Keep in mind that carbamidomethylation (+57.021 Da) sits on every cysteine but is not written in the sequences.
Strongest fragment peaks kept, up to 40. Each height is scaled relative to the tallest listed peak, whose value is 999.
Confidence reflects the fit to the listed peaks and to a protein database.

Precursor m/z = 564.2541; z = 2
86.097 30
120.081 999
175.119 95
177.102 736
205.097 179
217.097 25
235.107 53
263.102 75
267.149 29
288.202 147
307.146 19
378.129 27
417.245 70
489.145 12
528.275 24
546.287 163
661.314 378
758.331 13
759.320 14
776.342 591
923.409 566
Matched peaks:
120.081,immonium F
177.102,a2
776.342,y6
923.409,y7
661.314,y5
205.097,b2
546.287,y4
288.202,y2
175.119,y1
263.102,int FD
417.245,y3
235.107,int FD-CO
86.097,immonium L/I
378.129,int FDD
528.275,y4-H2O
759.320,y6-NH3
758.331,y6-H2O
489.145,int DDEE
Best candidate: GFFDDEELR
Estimated probability: 99%
Chemical formula: C50H70N12O18; Mass error: +0.5 ppm; Explained intensity: 98%; Bonds covered: 7 of 8; Species: Sordaria macrospora; Observed mass: 1126.494 Da; Residues whose order the peaks leave open: G1-F2

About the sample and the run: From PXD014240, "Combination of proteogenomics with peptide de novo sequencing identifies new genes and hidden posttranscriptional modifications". Sample from Sordaria macrospora. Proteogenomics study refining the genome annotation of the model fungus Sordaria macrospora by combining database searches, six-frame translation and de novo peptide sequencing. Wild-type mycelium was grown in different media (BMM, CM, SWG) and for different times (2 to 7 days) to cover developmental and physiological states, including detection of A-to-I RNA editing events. Sample conditions: strain: R19027 (wild type); genotype: wild type; genome: PRJNA391581; material: mycelium; time: 7 days; medium: BMM liquid medium; method: trypsin digestion, pH 8. Digestion enzyme: trypsin.